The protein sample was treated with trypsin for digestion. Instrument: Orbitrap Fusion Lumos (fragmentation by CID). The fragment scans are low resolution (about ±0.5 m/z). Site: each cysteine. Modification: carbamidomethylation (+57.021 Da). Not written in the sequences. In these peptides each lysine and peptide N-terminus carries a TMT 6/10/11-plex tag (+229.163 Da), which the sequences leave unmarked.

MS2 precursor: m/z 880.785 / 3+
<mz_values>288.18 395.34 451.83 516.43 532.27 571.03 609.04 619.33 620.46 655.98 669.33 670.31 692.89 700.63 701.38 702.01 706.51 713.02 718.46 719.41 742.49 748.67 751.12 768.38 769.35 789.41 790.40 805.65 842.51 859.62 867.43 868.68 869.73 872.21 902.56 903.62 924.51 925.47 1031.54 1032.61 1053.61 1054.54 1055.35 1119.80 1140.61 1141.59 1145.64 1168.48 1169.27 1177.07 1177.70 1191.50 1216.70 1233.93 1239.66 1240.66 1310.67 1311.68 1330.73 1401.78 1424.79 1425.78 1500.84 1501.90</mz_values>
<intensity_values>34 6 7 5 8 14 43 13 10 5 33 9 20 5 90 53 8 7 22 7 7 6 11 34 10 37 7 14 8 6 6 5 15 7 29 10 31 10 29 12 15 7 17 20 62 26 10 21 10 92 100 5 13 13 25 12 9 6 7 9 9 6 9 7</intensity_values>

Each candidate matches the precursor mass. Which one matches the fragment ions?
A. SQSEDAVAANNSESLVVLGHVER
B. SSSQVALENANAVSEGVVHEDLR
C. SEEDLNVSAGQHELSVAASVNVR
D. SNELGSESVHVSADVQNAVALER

The peptide is SSSQVALENANAVSEGVVHEDLR (B).

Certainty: 99%
Fragment annotation: {"1177.07": "b21^2", "701.38": "b12^2", "1140.61": "y10", "609.04": "b10^2", "789.41": "b6", "288.18": "y2", "768.38": "y6", "669.33": "y5", "924.51": "y8", "1031.54": "b8", "902.56": "b7", "1141.59": "y10 13C", "1239.66": "y11", "718.46": "b5", "1119.80": "b20^2", "1055.35": "b19^2", "1053.61": "y9", "571.03": "y10^2", "805.65": "y15^2", "1216.70": "b10", "1233.93": "b22^2", "619.33": "b4", "1240.66": "y11 13C", "1032.61": "b8 13C", "751.12": "b13^2", "769.35": "y6 13C", "925.47": "y8 13C", "1145.64": "b9", "903.62": "b7 13C", "1310.67": "y12", "670.31": "y5 13C", "1401.78": "b12", "1500.84": "b13", "1424.79": "y13", "532.27": "y4", "719.41": "b5 13C", "1501.90": "b13 13C", "790.40": "b6 13C", "713.02": "y13^2", "451.83": "b7^2", "1054.54": "y9 13C", "1330.73": "b11", "1311.68": "y12 13C", "1425.78": "y13 13C", "867.43": "y7", "748.67": "y14^2", "395.34": "b6^2", "516.43": "b8^2", "655.98": "y12^2"}